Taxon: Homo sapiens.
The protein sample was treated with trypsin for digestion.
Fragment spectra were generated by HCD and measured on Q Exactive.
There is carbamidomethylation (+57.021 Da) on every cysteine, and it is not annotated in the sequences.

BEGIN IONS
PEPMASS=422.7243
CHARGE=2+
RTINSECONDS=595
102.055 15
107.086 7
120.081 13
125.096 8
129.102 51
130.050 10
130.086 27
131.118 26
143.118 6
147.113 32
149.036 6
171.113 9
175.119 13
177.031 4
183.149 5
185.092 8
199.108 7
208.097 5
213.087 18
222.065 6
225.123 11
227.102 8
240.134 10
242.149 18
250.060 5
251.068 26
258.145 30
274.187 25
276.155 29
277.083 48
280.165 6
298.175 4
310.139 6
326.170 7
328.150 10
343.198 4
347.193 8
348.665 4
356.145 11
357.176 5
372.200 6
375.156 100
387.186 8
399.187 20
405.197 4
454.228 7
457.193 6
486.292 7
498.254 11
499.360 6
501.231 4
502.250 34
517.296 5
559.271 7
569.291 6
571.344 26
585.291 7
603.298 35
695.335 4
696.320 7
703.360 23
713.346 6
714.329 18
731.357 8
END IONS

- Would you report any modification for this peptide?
  No, nothing to report.

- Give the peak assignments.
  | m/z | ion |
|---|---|
| 147.113 | y1 +K |
| 276.155 | y2 +E |
| 405.197 | y3 +E |
| 502.250 | y4 +P |
| 603.298 | y5 +T |
| 731.357 | y6 +Q |
| 242.149 | b2 +LQ |
| 343.198 | b3 +T |
| 569.291 | b5 +PE |
| 129.102 | y1-H2O |
| 130.086 | y1-NH3 |
| 258.145 | y2-H2O |
| 387.186 | y3-H2O |
| 585.291 | y5-H2O |
| 713.346 | y6-H2O |
| 714.329 | y6-NH3 |
| 357.176 | y6-H2O 2+ |
| 225.123 | b2-NH3 |
| 326.170 | b3-NH3 |
| 310.139 | int(TPE-H2O) |
| 328.150 | int(TPE) |
| 356.145 | int(PEE) |
| 457.193 | int(TPEE) |
| 102.055 | immonium E |

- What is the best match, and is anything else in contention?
  LQTPEEK
Probability correct: 0.99